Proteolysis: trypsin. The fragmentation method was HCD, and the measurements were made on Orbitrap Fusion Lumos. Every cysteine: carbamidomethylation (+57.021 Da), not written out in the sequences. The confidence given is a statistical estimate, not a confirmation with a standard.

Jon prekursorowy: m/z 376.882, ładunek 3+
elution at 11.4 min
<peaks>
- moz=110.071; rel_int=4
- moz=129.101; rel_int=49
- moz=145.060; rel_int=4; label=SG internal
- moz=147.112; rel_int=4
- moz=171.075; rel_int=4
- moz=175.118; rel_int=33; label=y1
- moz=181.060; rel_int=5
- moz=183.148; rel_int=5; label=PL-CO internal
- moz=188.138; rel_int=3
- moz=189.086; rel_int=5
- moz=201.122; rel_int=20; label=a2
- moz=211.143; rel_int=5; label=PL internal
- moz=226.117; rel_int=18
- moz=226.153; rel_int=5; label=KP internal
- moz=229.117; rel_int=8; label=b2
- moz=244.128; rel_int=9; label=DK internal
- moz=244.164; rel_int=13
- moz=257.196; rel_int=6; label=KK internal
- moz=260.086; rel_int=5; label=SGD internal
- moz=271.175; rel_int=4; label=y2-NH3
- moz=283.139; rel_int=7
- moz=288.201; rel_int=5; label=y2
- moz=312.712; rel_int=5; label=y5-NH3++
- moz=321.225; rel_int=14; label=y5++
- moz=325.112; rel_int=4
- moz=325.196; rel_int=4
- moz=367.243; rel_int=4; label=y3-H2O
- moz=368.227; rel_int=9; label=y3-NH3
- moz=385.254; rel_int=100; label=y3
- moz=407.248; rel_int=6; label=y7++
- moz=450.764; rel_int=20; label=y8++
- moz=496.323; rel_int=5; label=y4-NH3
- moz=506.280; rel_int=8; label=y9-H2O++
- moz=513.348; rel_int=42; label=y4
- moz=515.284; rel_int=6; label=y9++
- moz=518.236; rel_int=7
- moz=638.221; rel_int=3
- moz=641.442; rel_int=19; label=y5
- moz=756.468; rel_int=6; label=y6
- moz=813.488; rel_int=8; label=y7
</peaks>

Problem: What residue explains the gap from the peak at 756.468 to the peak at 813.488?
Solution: gap=57.020; residue=glycine (G); residue mass=57.021

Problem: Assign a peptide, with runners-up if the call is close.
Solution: VESGDKKPLR
Match probability: 0.99
Alternatives: none

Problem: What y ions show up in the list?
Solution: y1, y2, y3, y4, y5, y6, y7, y8 and y9.

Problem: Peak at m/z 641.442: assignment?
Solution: The identity of the m/z 641.442 peak is y5: the last 5 residues (KKPLR), charge 1+.

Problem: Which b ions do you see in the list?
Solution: b2.